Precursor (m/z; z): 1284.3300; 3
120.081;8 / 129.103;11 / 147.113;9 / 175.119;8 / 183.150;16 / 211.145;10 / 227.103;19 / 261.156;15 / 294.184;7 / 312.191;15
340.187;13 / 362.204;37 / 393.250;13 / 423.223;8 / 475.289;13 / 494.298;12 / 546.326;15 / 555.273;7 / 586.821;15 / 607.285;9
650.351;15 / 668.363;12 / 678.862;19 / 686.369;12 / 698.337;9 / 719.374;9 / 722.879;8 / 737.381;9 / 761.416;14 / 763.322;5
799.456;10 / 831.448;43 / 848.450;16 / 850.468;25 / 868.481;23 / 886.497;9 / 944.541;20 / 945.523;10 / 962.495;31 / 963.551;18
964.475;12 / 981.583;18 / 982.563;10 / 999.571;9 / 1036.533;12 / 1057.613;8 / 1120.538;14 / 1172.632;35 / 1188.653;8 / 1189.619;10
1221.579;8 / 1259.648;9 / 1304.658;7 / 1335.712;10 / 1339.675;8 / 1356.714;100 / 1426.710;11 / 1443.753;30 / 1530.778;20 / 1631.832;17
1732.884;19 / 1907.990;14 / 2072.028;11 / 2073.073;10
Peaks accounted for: 147.113 [y1 +K], 261.156 [y2 +N], 362.204 [y3 +T], 475.289 [y4 +L], 546.326 [y5 +A], 761.416 [y7 +SQ], 848.450 [y8 +S], 962.495 [y9 +N], 1172.632 [y11 +PI], 586.821 [y11^2], 1259.648 [y12 +S], 1356.714 [y13 +P], 678.862 [y13^2], 1443.753 [y14 +S], 1530.778 [y15 +S], 1631.832 [y16 +T], 1732.884 [y17 +T], 2072.028 [y20 +PEI], 1036.533 [y20^2], 1426.710 [y27^2], 799.456 [b8], 886.497 [b9 +S], 999.571 [b10 +L], 129.103 [y1-H2O], 1339.675 [y13-NH3], 393.250 [b4-H2O], 868.481 [b9-H2O], 183.150 [LP-CO internal], 211.145 [LP internal], 227.103 [PE internal], 294.184 [PIT-H2O internal], 312.191 [PIT internal], 340.187 [PEI internal], 607.285 [PTFNF internal], 120.081 [imm. F]
Putative peptide: ISLPITSSSLPTFNFSSPEITTSSPSPINSSQALTNK
Confidence: high
Modifications: none | Formula: C169H272N42O60 | Calculated monoisotopic mass: 3849.9524 Da | Matched intensity: 64% | Taxon: Homo sapiens

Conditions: The sample under study is from Homo sapiens. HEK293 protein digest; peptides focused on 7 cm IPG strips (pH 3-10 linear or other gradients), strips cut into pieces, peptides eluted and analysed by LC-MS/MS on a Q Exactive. Experimental condition: run type: fraction series; strain: HEK293; material: cells; dose: 250 µg peptide; fraction: 05. Enzyme used for proteolysis: trypsin. Spectra were acquired by HCD fragmentation.